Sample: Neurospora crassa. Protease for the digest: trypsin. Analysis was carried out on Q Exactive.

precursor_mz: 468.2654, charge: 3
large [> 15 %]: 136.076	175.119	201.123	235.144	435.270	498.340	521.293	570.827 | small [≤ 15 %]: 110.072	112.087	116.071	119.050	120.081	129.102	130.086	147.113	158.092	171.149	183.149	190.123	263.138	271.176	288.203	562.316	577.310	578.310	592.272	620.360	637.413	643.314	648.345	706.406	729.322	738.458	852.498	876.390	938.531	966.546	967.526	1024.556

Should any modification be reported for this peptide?
None to report.

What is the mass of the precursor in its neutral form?
Evaluating 3 × (m/z − 1.00728) gives 1401.774 Da.

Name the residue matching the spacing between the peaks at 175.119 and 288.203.
They sit 113.084 apart, and that matches leucine or isoleucine (L/I) (residue mass 113.084).

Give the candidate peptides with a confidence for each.
YVVGDNTRPILR - secure

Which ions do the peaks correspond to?
112.087 imm R-NH3 | 136.076 imm Y | 158.092 y1-NH3 | 175.119 y1 | 235.144 a2 | 263.138 b2 | 271.176 y2-NH3 | 288.203 y2 | 435.270 y7++ | 498.340 y4 | 521.293 y9++ | 562.316 y10-NH3++ | 570.827 y10++ | 620.360 y11++ | 637.413 y5-NH3 | 738.458 y6-NH3 | 852.498 y7-NH3 | 966.546 y8-H2O | 967.526 y8-NH3 | 1024.556 y9-NH3

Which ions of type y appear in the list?
y1, y2, y4, y7, y9, y10 and y11.